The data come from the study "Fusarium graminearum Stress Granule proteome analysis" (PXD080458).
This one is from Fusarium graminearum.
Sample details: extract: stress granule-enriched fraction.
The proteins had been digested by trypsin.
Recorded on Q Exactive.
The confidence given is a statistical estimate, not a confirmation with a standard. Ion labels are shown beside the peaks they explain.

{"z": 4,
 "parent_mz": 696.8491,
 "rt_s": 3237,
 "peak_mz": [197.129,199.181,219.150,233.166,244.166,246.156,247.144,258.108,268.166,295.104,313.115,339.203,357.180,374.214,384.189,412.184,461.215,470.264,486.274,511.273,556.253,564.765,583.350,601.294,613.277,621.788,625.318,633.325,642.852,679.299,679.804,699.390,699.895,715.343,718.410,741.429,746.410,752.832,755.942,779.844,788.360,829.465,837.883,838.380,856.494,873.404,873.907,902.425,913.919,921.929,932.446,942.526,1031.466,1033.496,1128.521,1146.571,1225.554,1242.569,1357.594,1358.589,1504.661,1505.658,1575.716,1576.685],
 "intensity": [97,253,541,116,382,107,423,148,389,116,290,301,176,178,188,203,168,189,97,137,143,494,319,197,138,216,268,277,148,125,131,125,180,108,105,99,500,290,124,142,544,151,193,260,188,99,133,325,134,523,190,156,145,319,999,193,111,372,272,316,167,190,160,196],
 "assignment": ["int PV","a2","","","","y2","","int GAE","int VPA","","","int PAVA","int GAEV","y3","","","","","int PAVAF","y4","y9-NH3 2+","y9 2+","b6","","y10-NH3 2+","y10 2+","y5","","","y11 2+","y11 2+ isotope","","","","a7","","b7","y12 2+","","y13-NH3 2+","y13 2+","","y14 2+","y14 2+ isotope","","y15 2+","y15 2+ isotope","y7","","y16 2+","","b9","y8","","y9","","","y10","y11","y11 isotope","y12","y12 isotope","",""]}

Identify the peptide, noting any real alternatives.
LLGAEVYPVPAVAFDNPENYNHQAR 99%

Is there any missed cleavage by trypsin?
The peptide contains none.

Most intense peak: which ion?
The signal at m/z 1128.521 is annotated y9: the last 9 residues (PENYNHQAR), charge 1+.

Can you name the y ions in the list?
y2, y3, y4, y5, y7, y8, y9, y10, y11, y12, y13, y14, y15 and y16.

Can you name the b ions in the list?
b6, b7 and b9.